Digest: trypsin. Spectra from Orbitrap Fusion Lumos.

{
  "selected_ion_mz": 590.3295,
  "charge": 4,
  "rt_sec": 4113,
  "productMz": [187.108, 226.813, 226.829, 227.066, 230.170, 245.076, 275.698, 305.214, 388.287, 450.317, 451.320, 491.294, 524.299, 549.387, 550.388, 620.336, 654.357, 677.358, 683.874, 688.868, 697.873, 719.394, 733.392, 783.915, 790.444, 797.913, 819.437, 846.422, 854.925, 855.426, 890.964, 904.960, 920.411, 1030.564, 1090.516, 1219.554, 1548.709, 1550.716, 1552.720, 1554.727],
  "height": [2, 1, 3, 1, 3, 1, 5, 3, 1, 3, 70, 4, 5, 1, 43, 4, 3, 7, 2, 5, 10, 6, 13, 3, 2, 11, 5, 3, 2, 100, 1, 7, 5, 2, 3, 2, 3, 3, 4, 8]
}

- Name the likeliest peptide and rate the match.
  #1 [TMTpro]-WEGITRPYSAEDVVK[TMTpro]	secure, 99%

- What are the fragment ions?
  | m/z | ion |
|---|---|
| 227.066 | int ED-H2O |
| 245.076 | int ED |
| 275.698 | y2(2+) |
| 305.214 | tag ion |
| 451.320 | y1 |
| 491.294 | b1 |
| 524.299 | b6(2+) |
| 550.388 | y2 |
| 620.336 | b2 |
| 654.357 | b8(2+) |
| 677.358 | b3 |
| 688.868 | b9-H2O(2+) |
| 697.873 | b9(2+) |
| 733.392 | b10(2+) |
| 790.444 | b4 |
| 797.913 | b11(2+) |
| 846.422 | b12-H2O(2+) |
| 855.426 | b12(2+) |
| 904.960 | b13(2+) |
| 1030.564 | b6-NH3 |

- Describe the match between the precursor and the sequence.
  Calc. m/z 590.3292, error +0.5 ppm.

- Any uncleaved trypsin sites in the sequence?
  The peptide contains none.